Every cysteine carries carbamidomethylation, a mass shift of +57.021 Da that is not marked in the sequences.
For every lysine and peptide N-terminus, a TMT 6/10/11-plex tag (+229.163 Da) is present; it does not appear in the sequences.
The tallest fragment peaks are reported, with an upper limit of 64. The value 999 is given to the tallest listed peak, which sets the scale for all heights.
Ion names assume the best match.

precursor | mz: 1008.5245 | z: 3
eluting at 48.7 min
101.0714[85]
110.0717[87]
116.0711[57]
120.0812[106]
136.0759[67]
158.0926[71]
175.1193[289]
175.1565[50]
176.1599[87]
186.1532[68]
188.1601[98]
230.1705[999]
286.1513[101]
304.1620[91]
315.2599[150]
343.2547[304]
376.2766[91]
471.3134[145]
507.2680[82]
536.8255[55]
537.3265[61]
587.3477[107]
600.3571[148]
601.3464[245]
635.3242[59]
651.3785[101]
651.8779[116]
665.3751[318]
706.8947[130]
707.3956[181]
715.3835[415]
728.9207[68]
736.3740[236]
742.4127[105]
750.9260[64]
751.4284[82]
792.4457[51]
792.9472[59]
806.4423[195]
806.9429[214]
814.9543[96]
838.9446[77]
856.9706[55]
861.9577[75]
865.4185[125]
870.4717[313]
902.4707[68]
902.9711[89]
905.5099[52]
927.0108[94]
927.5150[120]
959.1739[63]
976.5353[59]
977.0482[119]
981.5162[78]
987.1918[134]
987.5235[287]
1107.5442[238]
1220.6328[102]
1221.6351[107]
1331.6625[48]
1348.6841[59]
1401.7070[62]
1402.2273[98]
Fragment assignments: y1 = 175.12, y4 = 507.27, y5 = 635.32, y6 = 736.37, y7 = 865.42, y9 = 1107.54, y10 = 1220.63, y11 = 1348.68, b1 = 343.25, b2 = 471.31, b3 = 600.36, b4 = 715.38, b5(2+) = 536.83, b6(2+) = 601.35, b7(2+) = 665.38, b11(2+) = 902.47, y1-17 = 158.09, y2-17 = 286.15, y11-17 = 1331.66, a1 = 315.26, parent-64(3+) = 987.19, Imm-Q = 101.07, Imm-F = 120.08, whole tag = 230.17, b5(2+)+i = 537.33, b11(2+)+i = 902.97, parent-64(3+)+i = 987.52, y10+i = 1221.64
Candidate: LQEDKEQM[+15.9949]AQQLVE[+14.0157]ETQGFQR
Confidence: fairly confident, 85%
Other contenders: another sequence or form - doubtful, 15%
Molecular formula: C123[13C]8H213N33[15N]2O44S
Theoretical neutral mass: 3022.5435 Da
Precursor mass error: +2.7 ppm
Bond coverage: 15 of 20
Protein match: Plectin (Plec, Q9QXS1)
Location: 2491-2511
Neutral mass: 3022.552 Da
Residues whose order the peaks leave open: M8-Q10, V13-E14, G18-Q20

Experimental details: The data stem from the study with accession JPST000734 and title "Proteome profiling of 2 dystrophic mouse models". The sample was taken from Mus musculus. Recorded for this sample: strain: C57BL/6 background; material: tibialis anterior muscle; health: mixed: healthy and Duchenne muscular dystrophy models; time: 16 weeks of age; multiplexed genotypes: wild type, mdx, mdx52 (3 mice each); fraction: IEF fraction 43. The proteins underwent trypsin digestion. The peptide ions were fragmented by HCD; the mass spectrometer was Q Exactive.